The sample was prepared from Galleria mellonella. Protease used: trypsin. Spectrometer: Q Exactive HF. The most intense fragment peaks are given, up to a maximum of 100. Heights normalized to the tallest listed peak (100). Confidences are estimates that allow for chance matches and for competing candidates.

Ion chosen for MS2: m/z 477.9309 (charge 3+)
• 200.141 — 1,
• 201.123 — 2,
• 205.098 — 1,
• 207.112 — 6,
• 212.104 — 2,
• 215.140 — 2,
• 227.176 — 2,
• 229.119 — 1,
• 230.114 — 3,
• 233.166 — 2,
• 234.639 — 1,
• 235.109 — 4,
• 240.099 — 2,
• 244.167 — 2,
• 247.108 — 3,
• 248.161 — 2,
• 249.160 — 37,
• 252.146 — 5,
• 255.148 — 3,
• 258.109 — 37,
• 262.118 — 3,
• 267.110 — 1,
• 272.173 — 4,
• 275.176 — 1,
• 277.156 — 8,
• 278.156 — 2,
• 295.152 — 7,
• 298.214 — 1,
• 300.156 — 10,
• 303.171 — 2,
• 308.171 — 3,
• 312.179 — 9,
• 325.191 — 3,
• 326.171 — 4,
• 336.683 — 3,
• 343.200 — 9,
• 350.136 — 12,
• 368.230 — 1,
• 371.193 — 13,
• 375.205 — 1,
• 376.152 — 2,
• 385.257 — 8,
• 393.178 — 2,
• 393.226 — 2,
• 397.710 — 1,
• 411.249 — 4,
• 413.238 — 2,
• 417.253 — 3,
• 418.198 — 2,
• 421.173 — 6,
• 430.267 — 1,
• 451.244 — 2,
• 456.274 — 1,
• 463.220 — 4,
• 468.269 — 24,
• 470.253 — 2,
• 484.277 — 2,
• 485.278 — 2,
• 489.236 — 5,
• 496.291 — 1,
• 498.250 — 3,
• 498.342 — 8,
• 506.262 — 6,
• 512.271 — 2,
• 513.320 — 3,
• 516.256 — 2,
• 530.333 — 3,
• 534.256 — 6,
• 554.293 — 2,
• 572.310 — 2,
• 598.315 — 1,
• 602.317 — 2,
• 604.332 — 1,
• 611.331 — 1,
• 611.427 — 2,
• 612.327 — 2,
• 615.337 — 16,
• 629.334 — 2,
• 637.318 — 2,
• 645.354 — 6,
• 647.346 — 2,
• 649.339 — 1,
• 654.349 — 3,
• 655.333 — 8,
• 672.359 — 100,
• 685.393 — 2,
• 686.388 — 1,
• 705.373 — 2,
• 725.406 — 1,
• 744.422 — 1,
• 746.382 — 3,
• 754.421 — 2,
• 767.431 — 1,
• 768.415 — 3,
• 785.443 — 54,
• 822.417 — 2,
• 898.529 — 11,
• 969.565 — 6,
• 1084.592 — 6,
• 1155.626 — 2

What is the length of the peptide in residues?
Residues: 13.

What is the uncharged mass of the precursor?
Mass (neutral) 1430.771 Da, computed as (m/z − 1.00728) × 3.

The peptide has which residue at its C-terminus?
Arginine (R)

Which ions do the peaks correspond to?
312.179	y2+
411.249	y3+
468.269	y4+
234.639	y4++
615.337	y5+
308.171	y5++
672.359	y6+
336.683	y6++
785.443	y7+
393.226	y7++
898.529	y8+
969.565	y9+
1084.592	y10+
1155.626	y11+
277.156	b2+
463.220	b4+
534.256	b5+
647.346	b6+
629.334	b12++
295.152	y2-NH3+
451.244	y4-NH3+
598.315	y5-NH3+
655.333	y6-NH3+
768.415	y7-NH3+
249.160	a2+
506.262	a5+
205.098	int(GF)
207.112	int(YA-CO)
227.176	int(LI)
235.109	int(YA)
258.109	int(ADA)
262.118	int(GFG)
298.214	int(ALI)
300.156	int(DAL)
350.136	int(YAD)
371.193	int(ADAL)
375.205	int(IGFG)
413.238	int(DALI)
421.173	int(YADA)

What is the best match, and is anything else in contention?
  LYADALIGFGVHR (99%)